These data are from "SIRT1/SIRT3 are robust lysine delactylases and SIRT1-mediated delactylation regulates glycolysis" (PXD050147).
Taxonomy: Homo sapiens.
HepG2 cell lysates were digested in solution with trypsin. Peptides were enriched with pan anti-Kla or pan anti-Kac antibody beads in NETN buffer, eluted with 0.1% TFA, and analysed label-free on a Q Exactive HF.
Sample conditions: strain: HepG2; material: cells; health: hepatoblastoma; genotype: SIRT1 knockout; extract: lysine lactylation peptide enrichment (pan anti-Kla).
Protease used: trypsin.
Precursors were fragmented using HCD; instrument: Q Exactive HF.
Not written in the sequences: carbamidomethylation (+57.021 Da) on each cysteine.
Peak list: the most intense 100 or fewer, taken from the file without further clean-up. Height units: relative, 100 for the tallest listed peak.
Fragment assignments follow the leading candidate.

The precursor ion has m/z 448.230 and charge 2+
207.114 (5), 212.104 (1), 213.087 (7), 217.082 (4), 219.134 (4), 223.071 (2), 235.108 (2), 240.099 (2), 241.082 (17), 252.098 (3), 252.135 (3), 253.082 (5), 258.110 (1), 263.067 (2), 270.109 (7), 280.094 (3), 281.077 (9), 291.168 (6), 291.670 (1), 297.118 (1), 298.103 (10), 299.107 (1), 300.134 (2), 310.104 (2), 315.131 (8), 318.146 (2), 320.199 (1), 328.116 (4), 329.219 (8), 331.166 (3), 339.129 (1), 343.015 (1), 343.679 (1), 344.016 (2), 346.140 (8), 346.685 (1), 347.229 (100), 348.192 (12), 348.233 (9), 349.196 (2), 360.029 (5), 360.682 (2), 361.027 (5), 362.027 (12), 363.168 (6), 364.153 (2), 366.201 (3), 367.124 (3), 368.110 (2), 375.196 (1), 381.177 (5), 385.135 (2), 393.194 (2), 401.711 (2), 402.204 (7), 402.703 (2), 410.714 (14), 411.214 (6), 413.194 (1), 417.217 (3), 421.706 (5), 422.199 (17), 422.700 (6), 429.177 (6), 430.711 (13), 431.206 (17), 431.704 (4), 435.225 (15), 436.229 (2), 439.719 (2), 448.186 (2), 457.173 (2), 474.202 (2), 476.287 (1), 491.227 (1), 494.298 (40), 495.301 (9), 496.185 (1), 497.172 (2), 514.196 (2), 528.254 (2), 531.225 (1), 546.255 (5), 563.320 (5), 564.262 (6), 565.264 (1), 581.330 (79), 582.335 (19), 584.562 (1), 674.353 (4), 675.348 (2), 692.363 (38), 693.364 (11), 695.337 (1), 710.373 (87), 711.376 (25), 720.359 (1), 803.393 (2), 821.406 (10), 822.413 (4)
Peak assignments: 219.134 y1+ +K[Lactyl] | 347.229 y2+ +K | 494.298 y3+ +F | 581.330 y4+ +S | 291.168 y4++ | 710.373 y5+ +E | 315.131 b3+ +GQE | 329.219 y2-H2O+ | 476.287 y3-H2O+ | 563.320 y4-H2O+ | 692.363 y5-H2O+ | 346.685 y5-H2O++ | 821.406 y6-NH3+ | 410.714 y6-H2O++ | 297.118 b3-H2O+ | 298.103 b3-NH3+ | 385.135 b4-NH3+ | 531.225 b5-H2O+ | 439.719 p-NH3++ | 207.114 SF-CO internal | 217.082 ES internal | 235.108 SF internal | 240.099 QE-H2O internal | 258.110 QE internal | 346.140 ESF-H2O internal | 364.153 ESF internal | 291.670 y4++ isotope | 299.107 b3-NH3+ isotope | 348.233 y2+ isotope | 411.214 y6-H2O++ isotope | 495.301 y3+ isotope | 582.335 y4+ isotope | 693.364 y5-H2O+ isotope | 711.376 y5+ isotope | 822.413 y6-NH3+ isotope
Putative IDs:
1. GQESFKK[Lactyl] - probable, 85%
2. GQESFK[Lactyl]K - unlikely, 5%
Elemental formula: C39H62N10O14 | Monoisotopic mass: 894.4447 Da | Cleavages seen: 5 of 6 | Species: Homo sapiens | Order taken from the database: G1-Q2